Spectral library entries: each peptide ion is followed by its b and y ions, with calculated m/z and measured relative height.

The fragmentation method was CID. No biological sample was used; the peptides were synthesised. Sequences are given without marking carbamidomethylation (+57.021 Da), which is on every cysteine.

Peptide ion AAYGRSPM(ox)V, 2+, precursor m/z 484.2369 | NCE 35
143.081 2 b2
265.122 1 y2
303.157 1 y5^2
303.653 1 b6^2
306.145 4 b3
331.668 1 y6^2
352.180 1 b7^2
362.174 6 y3
363.166 2 b4
413.200 100 y7^2
425.697 29 b8^2
448.718 11 y8^2
449.206 11 y4
519.267 4 b5
605.308 2 y5
606.299 7 b6
662.329 23 y6
703.352 1 b7
825.392 19 y7
850.388 1 b8
896.429 1 y8

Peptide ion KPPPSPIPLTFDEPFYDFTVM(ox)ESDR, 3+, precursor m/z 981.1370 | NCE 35
290.146 1 y2
302.676 1 b6^2
327.132 1 y5^2
359.218 2 b7^2
377.178 7 y3
464.287 1 b9^2
500.724 1 y8^2
506.221 12 y4
507.293 4 b5
514.811 1 b10^2
604.345 1 b6
639.769 4 y10^2
645.858 9 b12^2
653.256 45 y5
710.380 22 b13^2
713.303 2 y11^2
717.429 16 b7
752.324 40 y6
758.906 12 b14^2
761.830 100 y12^2
814.482 2 b8
826.351 11 y13^2
832.440 16 b15^2
853.372 47 y7
883.864 2 y14^2
913.972 27 b16^2
927.566 8 b9
957.399 6 y15^2
971.485 39 b17^2
1000.440 31 y8
1028.614 6 b10
1045.020 26 b18^2
1064.464 2 y17^2
1095.543 7 b19^2
1115.467 43 y9
1145.078 16 b20^2
1169.533 1 y19^2
1175.682 5 b11
1218.595 12 b21^2
1261.575 3 y21^2
1278.531 19 y10
1283.117 8 b22^2
1290.709 11 b12
1310.102 1 y22^2
1326.633 7 b23^2
1384.146 4 b24^2
1407.154 1 y24^2
1419.752 60 b13
1425.599 5 y11
1516.805 1 b14
1522.652 23 y12
1651.694 2 y13
1663.873 3 b15
1766.721 2 y14
1826.936 1 b16

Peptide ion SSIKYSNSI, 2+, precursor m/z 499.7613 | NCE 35
175.071 22 b2
219.134 28 y2
288.155 13 b3
290.160 1 b5^2
333.177 16 y3
356.187 1 y6^2
390.698 3 b7^2
412.729 18 y7^2
416.250 38 b4
420.209 16 y4
434.214 79 b8^2
456.245 3 y8^2
579.314 18 b5
583.272 49 y5
666.346 36 b6
711.367 66 y6
780.389 49 b7
824.451 56 y7
867.421 100 b8
911.483 1 y8

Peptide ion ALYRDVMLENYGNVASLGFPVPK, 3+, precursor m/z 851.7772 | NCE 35
244.166 6 y2
294.181 1 y5^2
310.164 1 b5^2
343.234 1 y3
348.192 1 b3
379.234 1 y7^2
425.218 1 b7^2
440.287 16 y4
458.269 1 y9^2
481.760 1 b8^2
504.293 1 b4
546.281 2 b9^2
587.355 25 y5
593.335 1 y12^2
603.303 1 b10^2
619.320 1 b5
644.377 41 y6
684.834 11 b11^2
713.345 5 b12^2
718.388 3 b6
757.461 8 y7
770.367 6 b13^2
796.409 4 y15^2
819.901 65 b14^2
844.493 16 y8
855.419 1 b15^2
898.935 12 b16^2
915.530 36 y9
918.472 3 y17^2
955.477 24 b17^2
962.513 8 b8
968.006 1 y18^2
983.988 43 b18^2
1014.598 3 y10
1025.519 1 y19^2
1057.522 21 b19^2
1091.555 4 b9
1103.570 1 y20^2
1106.049 4 b20^2
1128.641 3 y11
1155.583 100 b21^2
1185.102 1 y21^2
1185.663 8 y12
1204.109 2 b22^2
1205.598 5 b10
1241.644 1 y22^2
1348.726 1 y13
1368.662 2 b11
1425.683 1 b12
1539.726 1 b13
1638.794 1 b14
1835.936 1 y17
1909.948 1 b17

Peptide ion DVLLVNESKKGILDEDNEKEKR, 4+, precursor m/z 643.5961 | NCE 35
187.455 10 y4^3
215.103 12 b2
230.470 1 y5^3
268.484 1 y6^3
280.679 1 y4^2
303.214 11 y2
328.187 16 b3
345.201 1 y5^2
376.220 1 b10^3
388.183 1 y9^3
395.228 1 b11^3
402.222 12 y6^2
432.257 2 y3
441.271 8 b4
459.736 6 y7^2
463.572 1 y11^3
470.617 1 b13^3
482.579 1 y12^3
508.959 1 b14^3
524.257 41 y8^2
540.339 4 b5
560.352 4 y4
567.976 3 y14^3
581.770 6 y9^2
590.316 100 b16^3
592.338 2 b11^2
596.987 7 y15^3
628.330 3 b17^3
638.312 1 y10^2
648.880 1 b12^2
654.382 1 b6
671.344 1 b18^3
689.394 2 y5
694.854 4 y11^2
705.422 11 b13^2
714.043 2 b19^3
723.365 25 y12^2
762.935 10 b14^2
783.425 2 b7
799.755 12 b21^3
803.437 3 y6
819.450 1 y21^3
827.457 3 b15^2
851.460 3 y14^2
870.457 2 b8
884.970 13 b16^2
894.976 5 y15^2
918.464 1 y7
941.991 1 b17^2
959.497 3 y16^2
998.552 2 b9
1006.513 3 b18^2
1016.519 5 y17^2
1047.506 1 y8
1066.053 2 y18^2
1070.560 2 b19^2
1122.595 1 y19^2
1126.647 1 b10
1135.082 1 b20^2
1162.533 1 y9
1179.137 1 y20^2
1228.671 1 y21^2
1275.618 1 y10
1296.752 1 b12
1388.702 1 y11
1445.723 1 y12
1573.818 1 y13

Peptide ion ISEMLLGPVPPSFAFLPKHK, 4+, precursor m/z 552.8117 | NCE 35
201.123 1 b2
255.163 1 y4^2
257.162 1 y6^3
284.172 1 y2
329.864 2 y8^3
330.166 2 b3
358.875 2 y9^3
385.240 1 y6^2
412.267 1 y3
423.577 29 y11^3
456.599 3 y12^3
461.206 5 b4
488.950 100 y13^3
507.957 89 y14^3
537.808 1 y9^2
545.652 9 y15^3
574.291 26 b5
583.347 2 y16^3
586.335 6 y10^2
627.027 2 y17^3
634.861 81 y11^2
670.041 7 y18^3
684.395 7 y12^2
687.375 32 b6
688.045 12 b19^3
699.052 3 y19^3
732.922 60 y13^2
744.396 20 b7
761.432 34 y14^2
769.472 1 y6
817.974 2 y15^2
841.449 2 b8
874.517 1 y16^2
940.037 1 y17^2
940.517 6 b9
1171.662 1 y10

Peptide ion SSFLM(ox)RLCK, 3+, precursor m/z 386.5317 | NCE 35
147.113 12 y1
154.075 1 y2^2
175.071 17 b2
210.617 1 y3^2
307.143 1 y2
322.140 4 b3
362.186 7 y5^2
418.728 26 y6^2
426.226 2 b7^2
435.224 2 b4
492.262 100 y7^2
506.241 1 b8^2
535.778 26 y8^2
576.329 1 y4
582.259 1 b5